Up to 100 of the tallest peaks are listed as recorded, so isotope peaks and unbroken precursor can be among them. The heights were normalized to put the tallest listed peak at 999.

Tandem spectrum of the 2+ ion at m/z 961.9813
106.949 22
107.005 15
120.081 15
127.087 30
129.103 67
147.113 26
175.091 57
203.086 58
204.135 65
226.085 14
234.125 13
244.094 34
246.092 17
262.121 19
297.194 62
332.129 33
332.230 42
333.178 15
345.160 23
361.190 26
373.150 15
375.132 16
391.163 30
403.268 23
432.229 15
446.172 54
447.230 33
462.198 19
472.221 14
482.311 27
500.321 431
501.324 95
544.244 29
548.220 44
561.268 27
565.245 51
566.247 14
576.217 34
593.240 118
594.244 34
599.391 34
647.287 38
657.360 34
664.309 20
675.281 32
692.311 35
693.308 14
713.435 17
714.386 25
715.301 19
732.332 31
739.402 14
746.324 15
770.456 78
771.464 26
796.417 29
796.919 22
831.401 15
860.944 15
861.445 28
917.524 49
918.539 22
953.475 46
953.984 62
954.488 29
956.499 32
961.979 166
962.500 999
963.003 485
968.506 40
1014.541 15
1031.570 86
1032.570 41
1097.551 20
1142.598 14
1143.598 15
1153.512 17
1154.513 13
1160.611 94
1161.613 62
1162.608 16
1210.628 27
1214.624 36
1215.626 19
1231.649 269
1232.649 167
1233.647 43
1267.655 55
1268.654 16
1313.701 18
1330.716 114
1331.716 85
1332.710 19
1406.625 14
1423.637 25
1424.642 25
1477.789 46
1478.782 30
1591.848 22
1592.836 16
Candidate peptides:
1) AMENFVAENFGNVPAKGK | 99%
Precursor mass error: +6.5 ppm
Matched intensity: 61%
Bonds covered: 16 of 17
From protein: Universal stress protein (DVU_1030, Q72D99)
Position in protein: 71-88
Measured neutral mass: 1921.948 Da
Residues the ladder does not order: A1-M2
Peaks accounted for:
immonium F 120.081
y1-H2O 129.103
y1 147.113
a2 175.091
b2 203.086
y2 204.135
internal EN-H2O 226.085
internal NF-CO 234.125
internal EN 244.094
internal NF 262.121
internal PAK 297.194
b3 332.129
y3 332.230
internal NFV 361.190
internal ENF-H2O 373.150
internal MEN 375.132
internal ENF 391.163
y4 403.268
internal NFVA 432.229
b4 446.172
internal FVAE 447.230
internal AENF 462.198
y5 500.321
y5 13C 501.324
a5 565.245
a5 13C 566.247
b5-NH3 576.217
b5 593.240
b5 13C 594.244
y6 599.391
b6-NH3 675.281
b6 692.311
b6 13C 693.308
y7 713.435
y14^2+ 739.402
b7-NH3 746.324
y8 770.456
y8 13C 771.464
y15^2+ 796.417
y15^2+ 13C 796.919
y16^2+ 860.944
y16^2+ 13C 861.445
y9 917.524
p-NH3^2+ 953.475
p-NH3^2+ 13C 953.984
p-NH3^2+ 13C2 954.488
p^2+ 961.979
y10-NH3 1014.541
y10 1031.570
y10 13C 1032.570
y11-H2O 1142.598
y11-H2O 13C 1143.598
b10 1153.512
b10 13C 1154.513
y11 1160.611
y11 13C 1161.613
y11 13C2 1162.608
y12-NH3 1214.624
y12-NH3 13C 1215.626
y12 1231.649
y12 13C 1232.649
y12 13C2 1233.647
y13-NH3 1313.701
y13 1330.716
y13 13C 1331.716
y13 13C2 1332.710
b13 1423.637
b13 13C 1424.642
y14 1477.789
y14 13C 1478.782

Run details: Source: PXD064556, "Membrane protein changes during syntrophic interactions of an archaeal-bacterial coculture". Species in the dataset: Nitratidesulfovibrio vulgaris str. Hildenborough and Methanococcus maripaludis S2. Sample conditions: material: whole cells; medium: CCMA medium, anaerobic, 37 °C; time: stationary phase. The proteins were cleaved with trypsin. The instrument was Orbitrap Exploris 480, and the fragmentation method was HCD.